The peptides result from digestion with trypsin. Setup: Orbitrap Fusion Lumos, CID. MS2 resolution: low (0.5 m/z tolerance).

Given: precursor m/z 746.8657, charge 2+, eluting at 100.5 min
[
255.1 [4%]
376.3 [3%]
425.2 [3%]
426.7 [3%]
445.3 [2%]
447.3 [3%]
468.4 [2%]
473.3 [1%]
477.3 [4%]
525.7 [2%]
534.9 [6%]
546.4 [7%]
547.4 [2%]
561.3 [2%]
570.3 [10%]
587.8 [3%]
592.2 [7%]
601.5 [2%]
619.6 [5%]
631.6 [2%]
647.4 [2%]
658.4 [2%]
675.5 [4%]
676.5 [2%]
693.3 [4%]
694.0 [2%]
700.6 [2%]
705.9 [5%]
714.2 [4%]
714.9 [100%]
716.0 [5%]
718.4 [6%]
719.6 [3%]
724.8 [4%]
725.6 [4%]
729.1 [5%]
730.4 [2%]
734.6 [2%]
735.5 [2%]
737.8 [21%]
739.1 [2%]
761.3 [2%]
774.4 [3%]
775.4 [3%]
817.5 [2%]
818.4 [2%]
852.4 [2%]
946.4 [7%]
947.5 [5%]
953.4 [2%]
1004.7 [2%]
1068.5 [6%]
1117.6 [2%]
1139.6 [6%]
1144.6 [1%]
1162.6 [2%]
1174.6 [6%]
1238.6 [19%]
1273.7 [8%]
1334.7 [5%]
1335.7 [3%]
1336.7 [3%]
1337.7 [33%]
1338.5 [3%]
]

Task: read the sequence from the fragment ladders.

Neutral precursor mass: 1491.717 Da, from m/z 746.8657 at charge 2+.

We read the b series from the N-terminus, starting from a proton (1.007):
b2 445.3: +444.3 = perhaps N + T, or Q + S, after taking off the terminal +229.16 (order unknown)
b3 592.2: +146.9 = tentatively F, or M(+15.99)
b5 852.4: +260.2 = perhaps E + M, or F + L/I, or L/I + M(+15.99), or P + Y (order unknown)
b6 953.4: +101.0 = T
b7 1068.5: +115.1 = D
b8 1139.6: +71.1 = A
b9 1238.6: +99.0 = V
b10 1337.7: +99.1 = V
The gap from the last b ion to the whole peptide (MH+, less water) is 137.0, which corresponds to H

Result: <gap 444.3><gap 146.9><gap 260.2>TDAVVH, incomplete where a mass is shown.

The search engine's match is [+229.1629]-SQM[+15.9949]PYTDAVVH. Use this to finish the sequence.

[+229.1629]-SQ accounts for the 444.3 gap (calc. 444.254).
M[+15.9949] accounts for the 146.9 gap (calc. 147.035).
PY accounts for the 260.2 gap (calc. 260.116).
Total: 1491.723 Da calculated, 1491.717 Da from the precursor.

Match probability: 99%
Ion assignments:
  1337.7 b10+
  737.8 precursor-H2O++
  1238.6 b9+
  592.2 b3+
  1139.6 b8+
  1068.5 b7+
  255.1 y2+
  425.2 y4+
  445.3 b2+
  852.4 b5+
  953.4 b6+